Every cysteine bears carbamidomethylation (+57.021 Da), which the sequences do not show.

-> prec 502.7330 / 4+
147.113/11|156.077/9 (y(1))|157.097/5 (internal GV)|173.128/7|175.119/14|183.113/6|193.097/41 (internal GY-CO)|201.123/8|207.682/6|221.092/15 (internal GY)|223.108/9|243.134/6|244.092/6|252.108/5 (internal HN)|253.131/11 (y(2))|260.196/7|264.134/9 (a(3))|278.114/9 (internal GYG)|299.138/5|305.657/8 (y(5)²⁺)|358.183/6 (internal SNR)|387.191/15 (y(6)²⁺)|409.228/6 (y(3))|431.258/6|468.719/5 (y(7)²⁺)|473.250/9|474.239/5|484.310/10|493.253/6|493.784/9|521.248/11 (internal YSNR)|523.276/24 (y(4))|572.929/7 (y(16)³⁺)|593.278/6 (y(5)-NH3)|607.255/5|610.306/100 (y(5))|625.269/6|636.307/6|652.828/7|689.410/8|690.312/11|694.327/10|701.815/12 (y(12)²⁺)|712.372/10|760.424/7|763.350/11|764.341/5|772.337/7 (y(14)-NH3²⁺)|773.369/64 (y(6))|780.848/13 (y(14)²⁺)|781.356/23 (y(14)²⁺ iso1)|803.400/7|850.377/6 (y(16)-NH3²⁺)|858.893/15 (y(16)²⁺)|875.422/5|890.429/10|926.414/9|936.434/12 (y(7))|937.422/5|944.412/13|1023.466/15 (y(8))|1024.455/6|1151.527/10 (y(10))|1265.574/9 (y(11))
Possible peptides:
1) AGYGVGTHNGASYYSNRPH 99%
Mods: none | Molecular formula: C87H122N28O28 | Calculated monoisotopic mass: 2006.8983 Da | Precursor mass error: +2.3 ppm | Cleavages seen: 13 of 18 | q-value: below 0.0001 | Protein match: Uncharacterized protein (C5615_17885, A0A2S8IQJ2) | Observed mass: 2006.903 Da | Stretches of unproven order: A1-Y3, G4-V5, G6-T7, G10-A11

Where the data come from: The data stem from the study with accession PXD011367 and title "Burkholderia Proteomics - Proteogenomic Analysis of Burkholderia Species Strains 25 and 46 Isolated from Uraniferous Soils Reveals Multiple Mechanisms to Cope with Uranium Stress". The sample derives from Burkholderia sp. H5.7(2011). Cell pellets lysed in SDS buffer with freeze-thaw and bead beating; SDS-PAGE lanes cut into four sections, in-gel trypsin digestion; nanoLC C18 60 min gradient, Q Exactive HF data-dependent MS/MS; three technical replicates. Sample conditions: strain: SRS-46; genome: SAMN08567954; material: cells; treatment: untreated (no uranium); dose: 0 µM uranium; time: 1 day; medium: 4 M medium with 0.04% yeast extract. The sample was digested using trypsin.